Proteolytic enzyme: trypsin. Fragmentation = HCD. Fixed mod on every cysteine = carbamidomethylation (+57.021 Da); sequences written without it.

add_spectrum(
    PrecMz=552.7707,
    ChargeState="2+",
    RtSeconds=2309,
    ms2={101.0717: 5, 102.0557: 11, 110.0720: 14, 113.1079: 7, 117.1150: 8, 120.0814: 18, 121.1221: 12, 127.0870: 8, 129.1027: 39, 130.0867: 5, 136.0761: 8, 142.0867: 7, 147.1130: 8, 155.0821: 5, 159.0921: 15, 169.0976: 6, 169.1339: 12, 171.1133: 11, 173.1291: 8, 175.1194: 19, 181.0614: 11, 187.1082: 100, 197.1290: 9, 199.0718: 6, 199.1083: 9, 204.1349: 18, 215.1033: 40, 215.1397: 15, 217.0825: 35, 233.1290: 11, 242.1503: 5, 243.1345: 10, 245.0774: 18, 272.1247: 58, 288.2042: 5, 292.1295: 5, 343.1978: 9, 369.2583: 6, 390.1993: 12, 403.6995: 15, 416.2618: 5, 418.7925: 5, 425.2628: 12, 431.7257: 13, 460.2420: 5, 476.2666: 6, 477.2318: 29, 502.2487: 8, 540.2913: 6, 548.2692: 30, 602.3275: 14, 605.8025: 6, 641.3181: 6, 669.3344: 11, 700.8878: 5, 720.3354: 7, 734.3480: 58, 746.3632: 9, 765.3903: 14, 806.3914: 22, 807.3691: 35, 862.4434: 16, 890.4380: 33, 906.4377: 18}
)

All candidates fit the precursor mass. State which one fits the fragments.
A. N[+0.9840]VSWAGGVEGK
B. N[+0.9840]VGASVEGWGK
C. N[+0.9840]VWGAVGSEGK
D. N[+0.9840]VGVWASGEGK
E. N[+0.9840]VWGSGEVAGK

Which one? D, N[+0.9840]VGVWASGEGK.

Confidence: very high
Ions assigned: immonium E at 102.0557, y1-H2O at 129.1027, y1-NH3 at 130.0867, y1 at 147.1130, immonium W at 159.0921, a2 at 187.1082, y2 at 204.1349, b2 at 215.1033, b3 at 272.1247, y4 at 390.1993, y5 at 477.2318, y6 at 548.2692, y7 at 734.3480, y9 at 890.4380
Likely also present: DEEASGFIHEDHLR, charge 3, m/z 552.25; its peaks: y1 at 175.1194, b2 at 245.0774, y2 at 288.2042, y3 at 425.2628, y4 at 540.2913, y5 at 669.3344, y6 at 806.3914